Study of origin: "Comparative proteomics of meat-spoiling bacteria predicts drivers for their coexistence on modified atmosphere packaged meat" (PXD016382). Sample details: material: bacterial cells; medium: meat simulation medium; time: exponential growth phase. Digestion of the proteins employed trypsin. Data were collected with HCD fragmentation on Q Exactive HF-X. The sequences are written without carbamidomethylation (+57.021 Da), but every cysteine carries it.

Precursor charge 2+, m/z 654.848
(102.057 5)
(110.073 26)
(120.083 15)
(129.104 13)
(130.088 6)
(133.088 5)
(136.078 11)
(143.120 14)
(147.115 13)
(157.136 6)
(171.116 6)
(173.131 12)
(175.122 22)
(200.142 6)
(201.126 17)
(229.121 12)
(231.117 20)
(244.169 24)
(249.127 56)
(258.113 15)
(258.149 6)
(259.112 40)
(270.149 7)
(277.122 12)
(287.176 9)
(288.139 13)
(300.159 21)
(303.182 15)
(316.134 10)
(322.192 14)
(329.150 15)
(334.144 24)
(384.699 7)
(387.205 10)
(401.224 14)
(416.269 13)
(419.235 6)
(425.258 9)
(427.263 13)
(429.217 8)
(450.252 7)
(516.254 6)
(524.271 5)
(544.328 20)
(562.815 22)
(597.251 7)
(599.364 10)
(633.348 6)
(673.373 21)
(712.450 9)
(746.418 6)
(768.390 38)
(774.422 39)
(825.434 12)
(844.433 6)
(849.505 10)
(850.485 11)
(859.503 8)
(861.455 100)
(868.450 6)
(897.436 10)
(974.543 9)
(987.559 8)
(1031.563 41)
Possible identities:
1. EFGLSTEQLQR picked at isotope +1 - 90%
PTMs: none | Theoretical neutral mass: 1306.6517 Da | Intensity explained: 54% | Bond coverage: 9 of 10 | Order not shown by the fragments: E1-F2
Fragment ions:
(102.057 5) <a(1)>
(110.073 26) <unassigned>
(120.083 15) <immonium F>
(129.104 13) <unassigned>
(130.088 6) <unassigned>
(133.088 5) <unassigned>
(136.078 11) <unassigned>
(143.120 14) <internal-GL-CO>
(147.115 13) <unassigned>
(157.136 6) <unassigned>
(171.116 6) <internal-GL>
(173.131 12) <internal-LS-CO>
(175.122 22) <y(1)>
(200.142 6) <unassigned>
(201.126 17) <internal-LS>
(229.121 12) <unassigned>
(231.117 20) <unassigned>
(244.169 24) <unassigned>
(249.127 56) <a(2)>
(258.113 15) <internal-EQ>
(258.149 6) <internal-GLS>
(259.112 40) <b(2)-H2O>
(270.149 7) <unassigned>
(277.122 12) <b(2)>
(287.176 9) <unassigned>
(288.139 13) <unassigned>
(300.159 21) <unassigned>
(303.182 15) <y(2)>
(316.134 10) <b(3)-H2O>
(322.192 14) <unassigned>
(329.150 15) <unassigned>
(334.144 24) <b(3)>
(384.699 7) <unassigned>
(387.205 10) <unassigned>
(401.224 14) <unassigned>
(416.269 13) <y(3)>
(419.235 6) <unassigned>
(425.258 9) <unassigned>
(427.263 13) <unassigned>
(429.217 8) <b(4)-H2O>
(450.252 7) <unassigned>
(516.254 6) <b(5)-H2O>
(524.271 5) <unassigned>
(544.328 20) <y(4)>
(562.815 22) <unassigned>
(597.251 7) <unassigned>
(599.364 10) <unassigned>
(633.348 6) <unassigned>
(673.373 21) <y(5)>
(712.450 9) <unassigned>
(746.418 6) <unassigned>
(768.390 38) <unassigned>
(774.422 39) <y(6)>
(825.434 12) <unassigned>
(844.433 6) <y(7)-NH3>
(849.505 10) <unassigned>
(850.485 11) <unassigned>
(859.503 8) <unassigned>
(861.455 100) <y(7)>
(868.450 6) <unassigned>
(897.436 10) <unassigned>
(974.543 9) <y(8)>
(987.559 8) <unassigned>
(1031.563 41) <y(9)>